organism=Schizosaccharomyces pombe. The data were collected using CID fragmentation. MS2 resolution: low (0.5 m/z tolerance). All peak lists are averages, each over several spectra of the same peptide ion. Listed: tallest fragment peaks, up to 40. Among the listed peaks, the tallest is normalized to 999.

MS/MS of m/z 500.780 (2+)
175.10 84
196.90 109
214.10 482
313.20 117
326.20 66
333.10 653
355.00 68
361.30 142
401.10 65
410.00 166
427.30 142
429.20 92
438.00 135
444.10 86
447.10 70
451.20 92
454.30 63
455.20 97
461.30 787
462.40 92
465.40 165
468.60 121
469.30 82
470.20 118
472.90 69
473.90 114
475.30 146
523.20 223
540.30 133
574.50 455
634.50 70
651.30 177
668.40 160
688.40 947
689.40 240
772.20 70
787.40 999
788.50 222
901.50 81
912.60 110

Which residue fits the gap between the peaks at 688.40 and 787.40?
That is a gap of 99.00, so it matches valine (V) (residue mass 99.07).

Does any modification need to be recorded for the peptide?
No, nothing to report.

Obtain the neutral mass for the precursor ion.
The value is 999.545 Da, the product of (m/z − 1.00728) and 2.

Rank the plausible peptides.
VNVNIQGTR - near certain

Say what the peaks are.
m/z 787.40: y7
m/z 688.40: y6
m/z 461.30: y4
m/z 333.10: y3
m/z 214.10: b2
m/z 574.50: y5
m/z 689.40: y6 isotope
m/z 788.50: y7 isotope
m/z 651.30: b6-17
m/z 668.40: b6
m/z 427.30: b4
m/z 540.30: b5
m/z 313.20: b3
m/z 462.40: y4 isotope
m/z 451.20: y8^2+
m/z 175.10: y1
m/z 901.50: y8

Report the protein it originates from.
Guanine nucleotide-binding protein subunit beta (git5, Q10282), residues 7 to 15.